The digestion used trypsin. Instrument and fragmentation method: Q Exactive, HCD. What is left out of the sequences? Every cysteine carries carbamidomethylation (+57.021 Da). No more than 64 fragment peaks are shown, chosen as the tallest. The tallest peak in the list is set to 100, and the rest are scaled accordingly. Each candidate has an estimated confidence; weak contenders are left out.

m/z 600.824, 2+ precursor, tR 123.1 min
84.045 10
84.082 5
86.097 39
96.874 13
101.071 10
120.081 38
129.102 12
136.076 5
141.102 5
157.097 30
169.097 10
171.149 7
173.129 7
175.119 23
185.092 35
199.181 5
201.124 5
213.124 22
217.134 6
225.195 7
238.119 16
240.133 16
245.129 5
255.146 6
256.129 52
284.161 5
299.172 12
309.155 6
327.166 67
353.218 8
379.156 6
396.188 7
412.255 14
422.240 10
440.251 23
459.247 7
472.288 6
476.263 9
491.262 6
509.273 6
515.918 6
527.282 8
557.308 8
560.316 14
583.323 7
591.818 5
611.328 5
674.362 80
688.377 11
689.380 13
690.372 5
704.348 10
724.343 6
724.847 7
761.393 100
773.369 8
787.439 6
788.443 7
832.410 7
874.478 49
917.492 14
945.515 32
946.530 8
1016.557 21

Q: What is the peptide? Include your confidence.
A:
1) SPAALSPTPFGR: 99%

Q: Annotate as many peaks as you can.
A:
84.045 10 ?
84.082 5 ?
86.097 39 L/I immonium
96.874 13 ?
101.071 10 ?
120.081 38 F immonium
129.102 12 ?
136.076 5 ?
141.102 5 int PA-CO
157.097 30 a(2)
169.097 10 int PA
171.149 7 ?
173.129 7 int LS-CO
175.119 23 y(1)
185.092 35 b(2)
199.181 5 ?
201.124 5 int LS
213.124 22 ?
217.134 6 int PF-CO
225.195 7 ?
238.119 16 b(3)-H2O
240.133 16 int PAA
245.129 5 int PF
255.146 6 ?
256.129 52 b(3)
284.161 5 ?
299.172 12 a(4)
309.155 6 b(4)-H2O
327.166 67 b(4)
353.218 8 int PAAL
379.156 6 ?
396.188 7 ?
412.255 14 a(5)
422.240 10 b(5)-H2O
440.251 23 b(5)
459.247 7 ?
472.288 6 ?
476.263 9 y(4)
491.262 6 ?
509.273 6 b(6)-H2O
515.918 6 ?
527.282 8 b(6)
557.308 8 y(11)^2+
560.316 14 ?
583.323 7 ?
591.818 5 p-H2O^2+
611.328 5 ?
674.362 80 y(6)
688.377 11 ?
689.380 13 ?
690.372 5 ?
704.348 10 ?
724.343 6 ?
724.847 7 ?
761.393 100 y(7)
773.369 8 ?
787.439 6 ?
788.443 7 ?
832.410 7 ?
874.478 49 y(8)
917.492 14 ?
945.515 32 y(9)
946.530 8 ?
1016.557 21 y(10)